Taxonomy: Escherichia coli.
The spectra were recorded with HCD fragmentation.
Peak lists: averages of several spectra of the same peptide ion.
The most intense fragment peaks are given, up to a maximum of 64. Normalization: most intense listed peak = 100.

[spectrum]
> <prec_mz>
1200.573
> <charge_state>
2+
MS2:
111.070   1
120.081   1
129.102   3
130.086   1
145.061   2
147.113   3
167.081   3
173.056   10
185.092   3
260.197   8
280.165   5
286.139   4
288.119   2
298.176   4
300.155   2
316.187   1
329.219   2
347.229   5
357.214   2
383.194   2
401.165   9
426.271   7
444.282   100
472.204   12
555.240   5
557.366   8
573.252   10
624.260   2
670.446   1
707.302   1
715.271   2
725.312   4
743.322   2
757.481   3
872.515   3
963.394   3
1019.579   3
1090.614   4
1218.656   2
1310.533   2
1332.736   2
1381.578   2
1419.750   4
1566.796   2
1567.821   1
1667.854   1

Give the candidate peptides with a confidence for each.
[Carbamyl]-EIDATC[Carbamidomethyl]TFSNQAFDSLIPSLK (prob. 0.99)

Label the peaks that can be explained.
y4 = 444.282 | b4 = 472.204 | b1 = 173.056 | b5 = 573.252 | b3 = 401.165 | y5 = 557.366 | y2 = 260.197 | y4-H2O = 426.271 | IPS-H2O internal = 280.165 | b5-H2O = 555.240 | y3 = 347.229 | y10 = 1090.614 | y13 = 1419.750 | b2 = 286.139 | IPS internal = 298.176 | PS internal = 185.092 | y7 = 757.481 | y1 = 147.113 | y9 = 1019.579 | y1-H2O = 129.102 | b8-H2O = 963.394 | y8 = 872.515 | PS-H2O internal = 167.081 | b11 = 1310.533 | IDA internal = 300.155 | y3-H2O = 329.219 | DAT internal = 288.119 | a1 = 145.061 | b6-H2O = 715.271 | b12 = 1381.578 | y1-NH3 = 130.086 | y15 = 1667.854 | immonium F = 120.081 | y6 = 670.446

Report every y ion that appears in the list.
y1, y2, y3, y4, y5, y6, y7, y8, y9, y10, y13 and y15.

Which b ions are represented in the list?
b1, b2, b3, b4, b5, b11 and b12.

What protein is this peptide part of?
Putative ABC transporter arginine-binding protein 2 (artI, P30859), residues 57 to 77.